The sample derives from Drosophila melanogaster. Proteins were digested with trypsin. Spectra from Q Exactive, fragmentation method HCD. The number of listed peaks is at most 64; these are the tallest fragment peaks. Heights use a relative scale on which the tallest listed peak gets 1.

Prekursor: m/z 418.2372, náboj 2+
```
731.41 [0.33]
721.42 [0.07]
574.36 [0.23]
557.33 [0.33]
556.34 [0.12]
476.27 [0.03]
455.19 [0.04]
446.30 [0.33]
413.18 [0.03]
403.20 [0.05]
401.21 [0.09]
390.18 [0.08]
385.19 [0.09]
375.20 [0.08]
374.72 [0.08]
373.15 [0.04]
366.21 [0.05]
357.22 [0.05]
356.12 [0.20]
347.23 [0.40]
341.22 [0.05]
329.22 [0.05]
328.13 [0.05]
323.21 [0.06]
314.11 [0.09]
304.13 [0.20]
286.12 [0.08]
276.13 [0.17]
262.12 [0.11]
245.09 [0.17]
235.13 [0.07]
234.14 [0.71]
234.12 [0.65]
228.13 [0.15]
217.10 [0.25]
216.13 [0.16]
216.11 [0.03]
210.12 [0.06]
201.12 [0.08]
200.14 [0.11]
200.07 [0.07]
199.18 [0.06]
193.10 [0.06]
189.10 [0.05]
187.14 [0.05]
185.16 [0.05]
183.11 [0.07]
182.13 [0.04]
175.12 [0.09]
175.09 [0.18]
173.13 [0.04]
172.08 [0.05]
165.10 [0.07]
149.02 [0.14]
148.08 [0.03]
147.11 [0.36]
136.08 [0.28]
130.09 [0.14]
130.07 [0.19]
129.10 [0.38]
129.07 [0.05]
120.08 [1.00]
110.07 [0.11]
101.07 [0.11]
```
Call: NFLNTVK 45%; or NFINTVK 45%
Assignments for the leading candidate: 120.08 -> Imm-F, 129.10 -> y1-H2O, 130.09 -> y1-NH3, 147.11 -> y1, 234.12 -> a2, 245.09 -> b2-NH3, 262.12 -> b2, 329.22 -> y3-H2O, 347.23 -> y3, 375.20 -> b3, 556.34 -> y5-H2O, 557.33 -> y5-NH3, 574.36 -> y5, 721.42 -> y6